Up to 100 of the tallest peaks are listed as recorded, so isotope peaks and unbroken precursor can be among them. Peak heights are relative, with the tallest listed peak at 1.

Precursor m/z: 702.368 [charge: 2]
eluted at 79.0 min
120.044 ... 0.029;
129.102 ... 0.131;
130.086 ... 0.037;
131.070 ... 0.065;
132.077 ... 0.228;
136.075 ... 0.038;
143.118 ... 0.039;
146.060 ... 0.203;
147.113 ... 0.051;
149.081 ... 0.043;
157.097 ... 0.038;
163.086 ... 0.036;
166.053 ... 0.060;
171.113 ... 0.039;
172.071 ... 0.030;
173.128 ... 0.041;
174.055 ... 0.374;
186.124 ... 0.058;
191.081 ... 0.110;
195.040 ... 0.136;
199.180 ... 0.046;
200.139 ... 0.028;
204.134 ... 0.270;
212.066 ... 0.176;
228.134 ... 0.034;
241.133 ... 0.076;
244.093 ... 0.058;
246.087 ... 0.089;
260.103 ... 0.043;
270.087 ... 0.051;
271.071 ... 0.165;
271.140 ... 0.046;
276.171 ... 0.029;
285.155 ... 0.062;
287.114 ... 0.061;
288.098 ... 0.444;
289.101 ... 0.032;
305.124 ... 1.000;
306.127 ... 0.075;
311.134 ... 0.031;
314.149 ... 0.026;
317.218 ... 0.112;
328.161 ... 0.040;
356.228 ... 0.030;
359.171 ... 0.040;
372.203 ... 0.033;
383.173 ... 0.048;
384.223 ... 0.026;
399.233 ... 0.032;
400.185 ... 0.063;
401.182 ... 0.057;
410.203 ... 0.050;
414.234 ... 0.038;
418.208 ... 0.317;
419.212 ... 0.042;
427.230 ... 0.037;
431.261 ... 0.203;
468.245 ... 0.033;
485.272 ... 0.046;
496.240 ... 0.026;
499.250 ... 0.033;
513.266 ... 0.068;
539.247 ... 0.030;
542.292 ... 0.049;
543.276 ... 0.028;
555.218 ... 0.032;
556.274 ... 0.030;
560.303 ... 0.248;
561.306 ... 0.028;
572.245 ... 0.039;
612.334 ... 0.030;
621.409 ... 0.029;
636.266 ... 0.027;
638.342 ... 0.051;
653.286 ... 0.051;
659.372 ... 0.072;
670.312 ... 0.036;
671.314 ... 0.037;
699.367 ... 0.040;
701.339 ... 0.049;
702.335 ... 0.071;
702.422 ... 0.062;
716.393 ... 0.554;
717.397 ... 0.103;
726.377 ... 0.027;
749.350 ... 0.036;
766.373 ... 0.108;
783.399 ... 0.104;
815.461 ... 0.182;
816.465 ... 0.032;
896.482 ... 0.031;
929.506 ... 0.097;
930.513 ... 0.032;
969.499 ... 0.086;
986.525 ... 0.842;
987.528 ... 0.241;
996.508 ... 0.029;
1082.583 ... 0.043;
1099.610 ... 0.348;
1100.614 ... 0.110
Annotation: [(129.102, "y1-H2O"), (130.086, "y1-NH3"), (143.118, "internal IG-CO"), (147.113, "y1"), (157.097, "internal VG"), (171.113, "internal IG"), (172.071, "internal GN"), (186.124, "y2-H2O"), (200.139, "internal NI-CO"), (204.134, "y2"), (228.134, "internal NI"), (244.093, "internal EN"), (271.140, "internal GNV"), (285.155, "internal IGN"), (287.114, "b2-H2O"), (288.098, "b2-NH3"), (289.101, "b2-NH3 M+1"), (305.124, "b2"), (306.127, "b2 M+1"), (317.218, "y3"), (328.161, "internal GNVG"), (384.223, "internal IGNV"), (399.233, "y8-H2O++"), (400.185, "internal GVEN"), (401.182, "b3-NH3"), (414.234, "y4-NH3"), (418.208, "b3"), (419.212, "b3 M+1"), (431.261, "y4"), (542.292, "y5-H2O"), (543.276, "y5-NH3"), (560.303, "y5"), (561.306, "y5 M+1"), (572.245, "b5-NH3"), (659.372, "y6"), (671.314, "b6-NH3"), (699.367, "y7-NH3"), (716.393, "y7"), (717.397, "y7 M+1"), (815.461, "y8"), (816.465, "y8 M+1"), (929.506, "y9"), (930.513, "y9 M+1"), (969.499, "y10-NH3"), (986.525, "y10"), (987.528, "y10 M+1"), (1082.583, "y11-NH3"), (1099.610, "y11"), (1100.614, "y11 M+1")]
Possible sequences:
* NW(kyn)IGNVGVENIGK (confidence 85%)
Modified residues: oxidation to kynurenine on W2
Share of listed intensity explained: 66%
Bonds covered: 11 of 12
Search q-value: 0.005
Neutral mass: 1402.721 Da
Order not shown by the fragments: N1-W2

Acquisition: The sample under study is from Marchantia polymorpha. The digesting enzyme was trypsin. Tandem mass spectra were obtained on Orbitrap Exploris 480 by means of HCD fragmentation.